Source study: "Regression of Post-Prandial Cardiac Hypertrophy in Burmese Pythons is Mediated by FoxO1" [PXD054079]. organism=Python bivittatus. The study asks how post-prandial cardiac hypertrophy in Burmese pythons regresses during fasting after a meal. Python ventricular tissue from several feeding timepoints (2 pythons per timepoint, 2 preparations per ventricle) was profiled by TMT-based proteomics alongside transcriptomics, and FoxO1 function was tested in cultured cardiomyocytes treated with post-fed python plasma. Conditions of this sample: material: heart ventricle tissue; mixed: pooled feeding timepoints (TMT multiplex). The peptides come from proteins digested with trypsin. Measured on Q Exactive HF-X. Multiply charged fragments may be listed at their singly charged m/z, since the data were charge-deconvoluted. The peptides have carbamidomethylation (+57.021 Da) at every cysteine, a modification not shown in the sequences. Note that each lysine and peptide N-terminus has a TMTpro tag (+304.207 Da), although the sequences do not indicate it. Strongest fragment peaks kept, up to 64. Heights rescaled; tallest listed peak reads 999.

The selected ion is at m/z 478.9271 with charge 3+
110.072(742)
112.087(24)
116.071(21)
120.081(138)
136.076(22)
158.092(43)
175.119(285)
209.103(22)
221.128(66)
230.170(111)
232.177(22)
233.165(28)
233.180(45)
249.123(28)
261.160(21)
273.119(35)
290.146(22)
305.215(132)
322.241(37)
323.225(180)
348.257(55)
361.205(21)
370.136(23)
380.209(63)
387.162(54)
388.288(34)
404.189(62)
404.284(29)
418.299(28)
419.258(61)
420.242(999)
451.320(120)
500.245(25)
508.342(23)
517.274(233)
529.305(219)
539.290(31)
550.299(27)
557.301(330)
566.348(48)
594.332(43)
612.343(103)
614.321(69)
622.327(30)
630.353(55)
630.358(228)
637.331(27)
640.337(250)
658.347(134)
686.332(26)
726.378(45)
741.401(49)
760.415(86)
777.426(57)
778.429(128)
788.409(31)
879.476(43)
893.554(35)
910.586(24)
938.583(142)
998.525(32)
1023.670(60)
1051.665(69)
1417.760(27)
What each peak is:
- y1, 175.119
- y2, 290.146
- y3, 404.189
- y4, 517.274
- y5, 630.358
- y6, 777.426
- b1, 420.242
- b2, 557.301
- b3, 658.347
- y1-NH3, 158.092
- y2-NH3, 273.119
- y3-NH3, 387.162
- y4-NH3, 500.245
- y5-H2O, 612.343
- y6-H2O^2, 380.209
- b2-H2O, 539.290
- b3-H2O, 640.337
- a2, 529.305
- a3, 630.353
- internal TF-CO, 221.128
- internal FI-CO, 233.165
- internal TF, 249.123
- internal FI, 261.160
- imm(H), 110.072
- imm(R-NH3), 112.087
- imm(F), 120.081
- tag ion, 305.215
Proposed sequence: DHTFILNDR
Estimated probability: 99%
Calculated monoisotopic mass: 1433.7588 Da
Share of listed intensity explained: 70%
Cleavages seen: 8 of 8
From protein: Jupiter microtubule associated homolog 2 (JPT2, A0A9F2NHC3)
Protein's organism: Python bivittatus
Neutral mass: 1433.759 Da
Order taken from the database: none